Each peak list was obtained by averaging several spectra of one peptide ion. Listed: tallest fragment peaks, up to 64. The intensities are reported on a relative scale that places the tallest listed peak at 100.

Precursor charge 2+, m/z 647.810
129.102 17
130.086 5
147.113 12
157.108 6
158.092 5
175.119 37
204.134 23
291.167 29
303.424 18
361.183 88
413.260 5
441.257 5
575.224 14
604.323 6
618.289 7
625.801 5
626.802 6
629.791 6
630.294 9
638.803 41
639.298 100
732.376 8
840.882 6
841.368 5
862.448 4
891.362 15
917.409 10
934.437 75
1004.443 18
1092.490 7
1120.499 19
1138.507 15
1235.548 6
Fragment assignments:
639.298,precursor-NH3²⁺
361.183,y3
934.437,b8
638.803,precursor-H2O²⁺
175.119,y1
1120.499,b10
1138.507,y10
917.409,b8-NH3
732.376,b6
604.323,b5
157.108,y1-H2O
158.092,y1-NH3
441.257,b4
413.260,a4
Proposed sequence: RGNIYQSDGER
Assignment confidence: 0.99
Calculated monoisotopic mass: 1293.6062 Da | Explained intensity: 67% | Stretches of unproven order: G2-I4, S7-D8, G9-E10

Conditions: Sample: Escherichia coli. Fragmented using HCD.